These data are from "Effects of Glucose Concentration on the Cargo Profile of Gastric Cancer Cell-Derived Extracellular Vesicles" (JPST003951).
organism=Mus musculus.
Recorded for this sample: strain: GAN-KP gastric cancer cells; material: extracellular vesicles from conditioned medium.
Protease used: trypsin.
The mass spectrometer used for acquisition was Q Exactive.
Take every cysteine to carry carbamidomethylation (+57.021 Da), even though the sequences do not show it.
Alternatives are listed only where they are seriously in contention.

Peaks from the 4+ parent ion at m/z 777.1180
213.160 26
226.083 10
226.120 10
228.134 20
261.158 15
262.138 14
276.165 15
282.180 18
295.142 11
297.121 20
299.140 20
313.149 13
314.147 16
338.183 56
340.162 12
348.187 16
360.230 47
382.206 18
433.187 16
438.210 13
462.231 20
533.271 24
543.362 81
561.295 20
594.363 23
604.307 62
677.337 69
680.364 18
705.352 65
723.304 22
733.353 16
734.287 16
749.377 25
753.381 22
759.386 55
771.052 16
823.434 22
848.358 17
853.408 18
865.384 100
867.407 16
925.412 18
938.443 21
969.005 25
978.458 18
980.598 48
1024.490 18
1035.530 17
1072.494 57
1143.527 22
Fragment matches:
* 261.158 = y2 +NK
* 348.187 = y3 +S
* 462.231 = y4 +N
* 533.271 = y5 +A
* 604.307 = y6 +A
* 705.352 = y7 +T
* 865.384 = y8 +C
* 978.458 = y9 +I
* 213.160 = b2 +LV
* 594.363 = b7
* 823.434 = b10 +GGD
* 848.358 = y8-NH3
* 228.134 = int VAG
* 314.147 = int QGQ
* 340.162 = int PNQ
* 382.206 = int PVAGG
Peptide: LVGGPVAGGDPNQTIQGQYCDICTAANSNK (confidence 90%)
Mods: only the fixed ones
Elemental formula: C128H205N39O47S2
Matched intensity: 35%
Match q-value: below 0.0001
Protein: Laminin subunit alpha-5 (Lama5, Q61001)
Organism: Mus musculus
Residues whose order the peaks leave open: L1-V2, G3-A7, G8-D10, P11-D21, N29-K30